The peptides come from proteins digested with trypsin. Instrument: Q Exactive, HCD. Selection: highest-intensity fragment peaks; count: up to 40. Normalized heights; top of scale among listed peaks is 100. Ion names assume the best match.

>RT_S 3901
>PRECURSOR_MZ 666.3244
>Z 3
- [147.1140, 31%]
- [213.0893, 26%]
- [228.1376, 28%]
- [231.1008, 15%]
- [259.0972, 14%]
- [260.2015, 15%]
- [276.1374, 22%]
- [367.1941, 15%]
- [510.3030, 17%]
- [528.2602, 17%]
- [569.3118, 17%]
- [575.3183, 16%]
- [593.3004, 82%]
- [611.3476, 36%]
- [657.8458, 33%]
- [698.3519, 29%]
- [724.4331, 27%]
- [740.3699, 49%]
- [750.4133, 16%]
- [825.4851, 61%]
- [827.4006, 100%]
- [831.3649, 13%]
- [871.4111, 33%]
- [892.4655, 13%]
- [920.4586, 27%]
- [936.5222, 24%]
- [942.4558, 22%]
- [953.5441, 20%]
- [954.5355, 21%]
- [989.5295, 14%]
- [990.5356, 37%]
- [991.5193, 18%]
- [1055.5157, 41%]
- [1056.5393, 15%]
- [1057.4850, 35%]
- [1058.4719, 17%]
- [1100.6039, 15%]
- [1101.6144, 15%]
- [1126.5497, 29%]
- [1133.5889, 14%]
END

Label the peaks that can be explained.
147.1140 -> y1; 593.3004 -> y5; 740.3699 -> y6; 871.4111 -> y7; 942.4558 -> y8; 1057.4850 -> y9; 569.3118 -> b5; 698.3519 -> b6; 827.4006 -> b7; 1055.5157 -> b9; 528.2602 -> b9++; 1126.5497 -> b10; 231.1008 -> EE-CO internal; 259.0972 -> EE internal

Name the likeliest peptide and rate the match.
RPLSDEELDAMFPEGYK, very high

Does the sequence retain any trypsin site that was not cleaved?
Missed cleavages: none.